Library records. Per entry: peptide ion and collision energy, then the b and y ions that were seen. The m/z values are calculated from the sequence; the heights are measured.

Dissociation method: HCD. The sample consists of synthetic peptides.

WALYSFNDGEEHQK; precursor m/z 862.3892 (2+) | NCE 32
147.113 = 13 <y1>; 258.124 = 100 <b2>; 275.171 = 7 <y2>; 371.208 = 31 <b3>; 412.230 = 20 <y3>; 534.271 = 2 <b4>; 541.273 = 12 <y4>; 552.241 = 3 <y9 2+>
595.757 = 8 <y10 2+>; 670.315 = 3 <y5>; 677.289 = 6 <y11 2+>; 727.337 = 30 <y6>; 733.831 = 7 <y12 2+>; 769.350 = 4 <y13 2+>; 842.364 = 12 <y7>; 956.407 = 21 <y8>
1103.475 = 22 <y9>; 1190.507 = 54 <y10>; 1353.571 = 37 <y11>; 1449.607 = 3 <b12>; 1466.655 = 16 <y12>; 1537.692 = 4 <y13>

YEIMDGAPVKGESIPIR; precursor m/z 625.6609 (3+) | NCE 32
175.119 = 10 <y1>; 288.203 = 1 <y2>; 293.113 = 100 <b2>; 385.256 = 18 <y3>; 406.197 = 11 <b3>; 450.269 = 16 <y8 2+>; 498.340 = 3 <y4>; 499.803 = 2 <y9 2+>
548.330 = 48 <y10 2+>; 583.848 = 5 <y11 2+>; 585.372 = 10 <y5>; 612.359 = 28 <y12 2+>; 652.265 = 1 <b5>; 669.872 = 33 <y13 2+>; 714.414 = 4 <y6>; 735.393 = 41 <y14 2+>
771.436 = 33 <y7>; 780.323 = 1 <b7>; 791.935 = 41 <y15 2+>; 856.456 = 8 <y16 2+>; 899.531 = 14 <y8>; 998.599 = 3 <y9>; 1095.652 = 27 <y10>; 1166.689 = 1 <y11>
1223.711 = 2 <y12>; 1338.738 = 3 <y13>; 1469.778 = 1 <y14>

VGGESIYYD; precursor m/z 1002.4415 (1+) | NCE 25
297.108 = 30 <y2>; 343.161 = 60 <b4>; 430.193 = 28 <b5>; 460.171 = 27 <y3>; 543.277 = 100 <b6>; 573.255 = 19 <y4>; 706.341 = 97 <b7>; 869.404 = 45 <b8>

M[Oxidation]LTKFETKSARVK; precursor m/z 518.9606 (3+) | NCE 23
147.113 = 1 <y1>; 246.181 = 1 <y2>; 261.127 = 11 <b2>; 280.679 = 6 <y5 2+>; 344.727 = 6 <y6 2+>; 362.174 = 3 <b3>; 383.694 = 1 <b6 2+>; 395.251 = 100 <y7 2+>
434.218 = 2 <b7 2+>; 459.772 = 1 <y8 2+>; 473.319 = 4 <y4>; 490.269 = 2 <b4>; 533.306 = 5 <y9 2+>; 541.781 = 4 <b9 2+>; 560.352 = 33 <y5>; 597.354 = 7 <y10 2+>
647.878 = 36 <y11 2+>; 655.350 = 1 <b11 2+>; 688.446 = 2 <y6>; 704.420 = 6 <y12 2+>; 766.380 = 26 <b6>; 867.428 = 4 <b7>

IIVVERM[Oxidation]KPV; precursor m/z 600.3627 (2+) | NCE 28
215.139 = 100 <y2>; 227.175 = 77 <b2>; 326.244 = 19 <b3>; 343.234 = 4 <y3>; 425.312 = 2 <b4>; 429.249 = 1 <b7 2+>; 437.744 = 11 <y7 2+>; 487.279 = 52 <y8 2+>
490.269 = 2 <y4>; 493.297 = 2 <b8 2+>; 541.823 = 9 <b9 2+>; 543.821 = 25 <y9 2+>; 554.355 = 1 <b5>; 646.370 = 11 <y5>; 710.456 = 3 <b6>; 775.413 = 17 <y6>
857.491 = 6 <b7>; 874.482 = 39 <y7>; 973.550 = 61 <y8>; 985.586 = 47 <b8>

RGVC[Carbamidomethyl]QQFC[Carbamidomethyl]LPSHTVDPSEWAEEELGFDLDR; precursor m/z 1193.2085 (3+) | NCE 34
175.119 = 37 <y1>; 403.230 = 35 <y3>; 473.229 = 17 <b4>; 518.257 = 9 <y4>; 722.347 = 44 <y6>; 729.346 = 13 <b6>; 735.840 = 27 <b12 2+>; 786.364 = 25 <b13 2+>
835.431 = 17 <y7>; 876.414 = 27 <b7>; 893.412 = 100 <b15 2+>; 964.473 = 15 <y8>; 1036.445 = 34 <b8>; 1049.975 = 9 <b18 2+>; 1093.516 = 17 <y9>; 1149.529 = 92 <b9>
1222.559 = 18 <y10>; 1293.596 = 27 <y11>; 1307.576 = 8 <b22 2+>; 1333.614 = 38 <b11>; 1479.675 = 17 <y12>; 1792.802 = 41 <y15>

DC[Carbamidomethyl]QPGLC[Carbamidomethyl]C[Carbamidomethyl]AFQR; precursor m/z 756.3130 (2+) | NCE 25
175.119 = 3 <y1>; 276.065 = 20 <b2>; 303.178 = 4 <y2>; 404.123 = 18 <b3>; 421.176 = 1 <y6 2+>; 450.246 = 4 <y3>; 477.718 = 1 <y7 2+>; 501.176 = 1 <b4>
506.229 = 1 <y8 2+>; 521.283 = 3 <y4>; 554.755 = 53 <y9 2+>; 558.198 = 1 <b5>; 618.784 = 9 <y10 2+>; 671.282 = 5 <b6>; 681.314 = 7 <y5>; 698.800 = 1 <y11 2+>
831.312 = 2 <b7>; 841.344 = 17 <y6>; 954.428 = 3 <y7>; 991.343 = 1 <b8>; 1011.450 = 8 <y8>; 1062.380 = 1 <b9>; 1108.503 = 100 <y9>; 1209.449 = 1 <b10>
1236.561 = 5 <y10>; 1337.507 = 1 <b11>

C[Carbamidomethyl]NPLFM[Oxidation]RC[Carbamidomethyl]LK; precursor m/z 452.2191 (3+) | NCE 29
147.113 = 12 <y1>; 260.197 = 3 <y2>; 275.081 = 23 <b2>; 362.186 = 2 <y5 2+>; 372.134 = 1 <b3>; 420.228 = 2 <y3>; 435.720 = 16 <y6 2+>; 492.262 = 16 <y7 2+>
540.788 = 100 <y8 2+>; 576.329 = 3 <y4>; 597.810 = 7 <y9 2+>; 723.364 = 4 <y5>; 870.432 = 15 <y6>; 983.516 = 5 <y7>

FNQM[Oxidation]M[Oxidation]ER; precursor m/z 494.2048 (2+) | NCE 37
175.119 = 100 <y1>; 262.119 = 53 <b2>; 304.162 = 42 <y2>; 363.649 = 5 <y5 2+>; 390.177 = 8 <b3>; 451.197 = 55 <y3>; 726.291 = 29 <y5>; 840.334 = 18 <y6>

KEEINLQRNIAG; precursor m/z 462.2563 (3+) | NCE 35
147.076 = 22 <y2>; 258.145 = 6 <b2>; 260.160 = 1 <y3>; 307.661 = 2 <b5 2+>; 364.203 = 1 <b6 2+>; 374.203 = 1 <y4>; 387.187 = 10 <b3>; 500.271 = 10 <b4>
506.283 = 15 <b8 2+>; 530.305 = 7 <y5>; 563.304 = 100 <b9 2+>; 564.312 = 12 <y10 2+>; 614.314 = 8 <b5>; 619.846 = 11 <b10 2+>; 655.365 = 1 <b11 2+>; 658.363 = 8 <y6>
727.398 = 2 <b6>; 771.447 = 3 <y7>; 855.457 = 1 <b7>; 885.490 = 1 <y8>; 1011.558 = 1 <b8>; 1125.601 = 2 <b9>; 1127.617 = 1 <y10>

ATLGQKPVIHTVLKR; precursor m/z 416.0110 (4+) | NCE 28
173.092 = 23 <b2>; 175.119 = 16 <y1>; 303.214 = 3 <y2>; 308.711 = 4 <y5 2+>; 354.898 = 4 <y9 3+>; 377.240 = 16 <y6 2+>; 415.915 = 5 <b12 3+>; 416.298 = 5 <y3>
433.782 = 7 <y7 2+>; 440.282 = 2 <y11 3+>; 453.610 = 17 <b13 3+>; 459.289 = 58 <y12 3+>; 483.316 = 4 <y8 2+>; 496.984 = 100 <y13 3+>; 515.366 = 14 <y4>; 530.667 = 39 <y14 3+>
531.843 = 55 <y9 2+>; 595.890 = 21 <y10 2+>; 616.414 = 30 <y5>; 679.911 = 3 <b13 2+>; 688.430 = 25 <y12 2+>; 753.473 = 9 <y6>; 866.557 = 4 <y7>; 965.625 = 1 <y8>
1062.678 = 5 <y9>

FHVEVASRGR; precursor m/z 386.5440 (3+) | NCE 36
175.119 = 8 <y1>; 194.624 = 1 <y3 2+>; 232.140 = 8 <y2>; 238.140 = 3 <y4 2+>; 273.659 = 5 <y5 2+>; 285.135 = 39 <b2>; 323.193 = 36 <y6 2+>; 384.203 = 4 <b3>
387.714 = 50 <y7 2+>; 437.249 = 100 <y8 2+>; 475.274 = 4 <y4>; 505.778 = 5 <y9 2+>; 513.246 = 2 <b4>; 546.311 = 9 <y5>; 645.379 = 8 <y6>; 774.422 = 7 <y7>
873.490 = 1 <y8>

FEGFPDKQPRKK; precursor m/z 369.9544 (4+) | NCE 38
147.113 = 11 <y1>; 264.684 = 2 <y4 2+>; 275.208 = 5 <y2>; 277.118 = 22 <b2>; 328.714 = 4 <y5 2+>; 332.870 = 11 <y8 3+>; 334.140 = 19 <b3>; 392.761 = 22 <y6 2+>
431.309 = 6 <y3>; 450.275 = 22 <y7 2+>; 481.208 = 1 <b4>; 498.801 = 38 <y8 2+>; 528.362 = 100 <y4>; 572.335 = 1 <y9 2+>; 656.420 = 45 <y5>; 784.515 = 25 <y6>
899.542 = 23 <y7>; 996.595 = 3 <y8>

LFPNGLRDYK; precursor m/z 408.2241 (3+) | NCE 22
147.113 = 7 <y1>; 261.160 = 10 <b2>; 310.176 = 15 <y2>; 433.230 = 1 <y7 2+>; 481.756 = 100 <y8 2+>; 555.291 = 10 <y9 2+>; 751.410 = 2 <y6>; 865.453 = 2 <y7>